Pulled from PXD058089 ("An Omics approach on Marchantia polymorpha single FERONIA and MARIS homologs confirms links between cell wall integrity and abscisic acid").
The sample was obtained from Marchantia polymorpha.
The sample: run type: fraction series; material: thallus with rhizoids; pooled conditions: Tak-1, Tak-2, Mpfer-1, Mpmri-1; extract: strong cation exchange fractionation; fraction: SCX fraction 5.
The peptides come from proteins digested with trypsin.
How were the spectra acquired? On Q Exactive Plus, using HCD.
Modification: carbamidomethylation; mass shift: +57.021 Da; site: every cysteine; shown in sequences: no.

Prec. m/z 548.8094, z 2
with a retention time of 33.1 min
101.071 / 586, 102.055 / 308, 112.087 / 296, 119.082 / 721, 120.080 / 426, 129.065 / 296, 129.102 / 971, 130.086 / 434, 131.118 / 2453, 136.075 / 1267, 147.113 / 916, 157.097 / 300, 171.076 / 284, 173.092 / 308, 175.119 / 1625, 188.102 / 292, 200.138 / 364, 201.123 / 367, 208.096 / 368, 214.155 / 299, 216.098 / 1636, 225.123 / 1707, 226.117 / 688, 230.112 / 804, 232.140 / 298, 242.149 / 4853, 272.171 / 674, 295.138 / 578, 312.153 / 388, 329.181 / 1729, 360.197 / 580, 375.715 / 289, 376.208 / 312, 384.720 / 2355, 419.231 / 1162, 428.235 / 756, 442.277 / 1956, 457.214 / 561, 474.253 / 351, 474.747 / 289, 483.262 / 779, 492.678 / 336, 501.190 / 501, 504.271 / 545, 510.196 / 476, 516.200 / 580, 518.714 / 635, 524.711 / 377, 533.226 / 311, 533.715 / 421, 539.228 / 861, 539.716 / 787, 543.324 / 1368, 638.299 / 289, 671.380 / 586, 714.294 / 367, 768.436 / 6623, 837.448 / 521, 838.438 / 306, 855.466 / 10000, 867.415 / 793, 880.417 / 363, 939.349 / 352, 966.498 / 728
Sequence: IQSPQTPVAR (very high)
Calculated monoisotopic mass: 1095.6037 Da | Precursor error: +0.5 ppm | Intensity explained: 67% | Cleavages seen: 6 of 9
Ion assignments:
101.071,imm. Q
112.087,imm. R-NH3
175.119,y1+
188.102,int. QS-CO
214.155,a2+
216.098,int. QS
225.123,b2-NH3+
226.117,int. PQ
230.112,int. QT
242.149,b2+
312.153,b3-NH3+
329.181,b3+
375.715,y7-H2O++
376.208,y7-NH3++
384.720,y7++
419.231,y8-H2O++
428.235,y8++
442.277,y4+
483.262,y9-H2O++
543.324,y5+
671.380,y6+
768.436,y7+
837.448,y8-H2O+
838.438,y8-NH3+
855.466,y8+
966.498,y9-NH3+